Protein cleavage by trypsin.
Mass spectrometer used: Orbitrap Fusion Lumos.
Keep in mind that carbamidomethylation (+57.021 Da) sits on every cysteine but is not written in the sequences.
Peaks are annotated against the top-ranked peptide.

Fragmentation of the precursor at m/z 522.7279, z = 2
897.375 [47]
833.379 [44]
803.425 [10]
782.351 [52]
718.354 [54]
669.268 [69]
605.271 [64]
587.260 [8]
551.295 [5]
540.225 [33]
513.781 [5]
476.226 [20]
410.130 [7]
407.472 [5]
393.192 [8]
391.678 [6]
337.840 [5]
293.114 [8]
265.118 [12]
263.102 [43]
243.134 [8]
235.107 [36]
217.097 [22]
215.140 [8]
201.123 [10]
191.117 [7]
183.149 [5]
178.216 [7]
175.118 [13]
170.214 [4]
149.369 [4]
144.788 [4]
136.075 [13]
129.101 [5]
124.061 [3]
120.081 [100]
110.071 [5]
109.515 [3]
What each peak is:
175.118 → y(1) +R
393.192 → y(3) +SM
540.225 → y(4) +M[+15.9949]
669.268 → y(5) +E
782.351 → y(6) +I
391.678 → y(6)^2+
897.375 → y(7) +D
263.102 → b(2) +FD
476.226 → y(4)-CH4SO
605.271 → y(5)-CH4SO
718.354 → y(6)-CH4SO
833.379 → y(7)-CH4SO
235.107 → a(2)
215.140 → internal IE-CO
243.134 → internal IE
120.081 → immonium F
Match: FDIEM[+15.9949]SMR [very likely] / FDIEMSM[+15.9949]R [long shot]
Modified residues: oxidation on M5
Formula: C43H69N11O15S2
Calculated mass: 1043.4416 Da
Error: -0.3 ppm
Intensity explained: 79%
Bond coverage: 6 of 7
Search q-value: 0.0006